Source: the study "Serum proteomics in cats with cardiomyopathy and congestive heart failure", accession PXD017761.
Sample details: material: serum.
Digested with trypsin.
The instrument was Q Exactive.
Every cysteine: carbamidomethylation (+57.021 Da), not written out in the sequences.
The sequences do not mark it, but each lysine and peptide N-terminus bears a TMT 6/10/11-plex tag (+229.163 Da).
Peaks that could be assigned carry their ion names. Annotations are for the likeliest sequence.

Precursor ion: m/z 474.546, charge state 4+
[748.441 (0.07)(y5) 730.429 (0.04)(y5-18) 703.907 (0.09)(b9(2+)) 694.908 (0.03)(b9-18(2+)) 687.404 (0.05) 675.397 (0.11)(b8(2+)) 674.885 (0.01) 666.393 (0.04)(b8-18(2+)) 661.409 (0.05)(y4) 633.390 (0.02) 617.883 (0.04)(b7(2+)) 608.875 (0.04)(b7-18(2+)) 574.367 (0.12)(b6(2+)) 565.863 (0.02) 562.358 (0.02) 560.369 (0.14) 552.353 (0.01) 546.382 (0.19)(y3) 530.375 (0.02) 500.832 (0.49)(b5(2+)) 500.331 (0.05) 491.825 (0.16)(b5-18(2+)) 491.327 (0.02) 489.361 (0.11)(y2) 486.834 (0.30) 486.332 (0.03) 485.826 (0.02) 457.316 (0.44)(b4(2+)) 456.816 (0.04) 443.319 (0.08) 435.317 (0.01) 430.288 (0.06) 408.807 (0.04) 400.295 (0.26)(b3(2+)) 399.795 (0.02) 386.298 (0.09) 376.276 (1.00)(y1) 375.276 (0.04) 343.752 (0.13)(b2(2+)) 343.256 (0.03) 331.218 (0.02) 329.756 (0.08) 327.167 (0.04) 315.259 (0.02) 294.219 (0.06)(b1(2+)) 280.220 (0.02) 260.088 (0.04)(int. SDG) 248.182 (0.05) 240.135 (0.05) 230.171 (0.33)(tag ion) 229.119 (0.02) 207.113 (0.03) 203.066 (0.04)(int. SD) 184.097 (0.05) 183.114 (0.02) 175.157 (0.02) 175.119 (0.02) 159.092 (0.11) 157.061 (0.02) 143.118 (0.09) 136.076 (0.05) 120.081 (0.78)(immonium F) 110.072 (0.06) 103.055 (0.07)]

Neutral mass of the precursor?
Mass (neutral) 1894.155 Da, computed as (m/z − 1.00728) × 4.

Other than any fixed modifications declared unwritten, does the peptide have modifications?
No modifications to list.

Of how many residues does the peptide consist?
Length: 11 residues.

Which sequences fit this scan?
1) KVLNSFSDGLK	0.99